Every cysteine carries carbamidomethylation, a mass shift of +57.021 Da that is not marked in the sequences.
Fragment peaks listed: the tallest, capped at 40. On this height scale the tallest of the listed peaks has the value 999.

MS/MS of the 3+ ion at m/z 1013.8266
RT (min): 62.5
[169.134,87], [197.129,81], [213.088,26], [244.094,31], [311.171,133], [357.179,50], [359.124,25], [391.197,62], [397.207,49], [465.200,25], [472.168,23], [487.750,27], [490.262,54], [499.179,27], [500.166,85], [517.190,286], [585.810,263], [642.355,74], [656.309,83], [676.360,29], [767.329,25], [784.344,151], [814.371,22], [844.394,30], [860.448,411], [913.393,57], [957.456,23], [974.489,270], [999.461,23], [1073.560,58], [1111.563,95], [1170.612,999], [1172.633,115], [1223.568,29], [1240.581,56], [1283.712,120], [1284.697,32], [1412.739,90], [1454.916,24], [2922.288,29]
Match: ASDNEPGIEMQVENLELPVNPSSVVSER [0.90]
Mods: none
Calculated monoisotopic mass: 3038.4503 Da
Error: +2.5 ppm
Explained intensity: 87%
Backbone bonds with an ion: 12 of 27
Source protein: 5-hydroxytryptamine receptor 2C (HTR2C, P28335)
Residues: 427-454
Protein's organism: Homo sapiens
Neutral mass: 3038.458 Da
Peak identities: 391.20 [y3]; 490.26 [y4]; 676.36 [y6]; 860.45 [y8]; 974.49 [y9]; 487.75 [y9(2+)]; 1073.56 [y10]; 1170.61 [y11]; 585.81 [y11(2+)]; 1283.71 [y12]; 642.36 [y12(2+)]; 1412.74 [y13]; 517.19 [b5]; 784.34 [b8]; 913.39 [b9]; 957.46 [y9-NH3]; 499.18 [b5-H2O]; 500.17 [b5-NH3]; 767.33 [b8-NH3]; 169.13 [internal PV-CO]; 197.13 [internal PV]; 244.09 [internal NE]; 311.17 [internal PVN]; 357.18 [internal QVE]; 397.21 [internal EPGI]; 656.31 [internal PGIEMQ]

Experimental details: The sample derives from Homo sapiens. The proteins were cleaved with trypsin. Note that fragmentation was by HCD.